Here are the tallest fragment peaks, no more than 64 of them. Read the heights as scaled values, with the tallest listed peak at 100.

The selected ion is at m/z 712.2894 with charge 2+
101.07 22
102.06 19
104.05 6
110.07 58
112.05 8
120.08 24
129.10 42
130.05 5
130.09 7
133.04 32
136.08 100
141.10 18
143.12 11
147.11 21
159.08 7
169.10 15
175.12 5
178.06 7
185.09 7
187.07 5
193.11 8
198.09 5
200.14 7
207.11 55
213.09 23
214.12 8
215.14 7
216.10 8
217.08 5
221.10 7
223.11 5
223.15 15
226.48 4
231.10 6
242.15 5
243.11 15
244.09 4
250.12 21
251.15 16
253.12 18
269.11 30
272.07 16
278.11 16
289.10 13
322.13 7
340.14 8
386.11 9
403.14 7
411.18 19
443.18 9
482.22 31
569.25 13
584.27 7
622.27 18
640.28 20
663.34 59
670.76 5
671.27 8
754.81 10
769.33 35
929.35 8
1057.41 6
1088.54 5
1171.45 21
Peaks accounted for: 253.12 [y(2) +YA] | 269.11 [b(2) +HM] | 340.14 [b(3) +A] | 411.18 [b(4) +A] | 482.22 [b(5) +A] | 569.25 [b(6) +S] | 640.28 [b(7) +A] | 769.33 [b(8) +E] | 929.35 [b(9) +C(+57.02)] | 1057.41 [b(10) +Q] | 1171.45 [b(11) +N] | 322.13 [b(3)-18] | 622.27 [b(7)-18] | 214.12 [int. AAA] | 403.14 [int. C(+57.02)QN] | 101.07 [immonium Q] | 102.06 [immonium E] | 104.05 [immonium M] | 110.07 [immonium H] | 133.04 [immonium C(cam)] | 136.08 [immonium Y]
Sequence: HMAAASAEC(+57.02)QNYA
Estimated probability: 0.99
Precursor mass error: -1.0 ppm; Intensity explained: 47%; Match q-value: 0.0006; From protein: Ribosome-binding protein 1 (Rrbp1, Q99PL5); Precursor neutral mass: 1422.564 Da; Termini: one end was not made by the enzyme

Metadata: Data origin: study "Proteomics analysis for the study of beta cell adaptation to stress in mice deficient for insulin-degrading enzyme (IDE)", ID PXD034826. Sample species: Mus musculus. The sample: strain: NOD; material: pancreatic islets. Proteins were proteolysed with trypsin. Measured on timsTOF. Where isotope peaks gave a fragment's charge, it was converted to its singly charged m/z.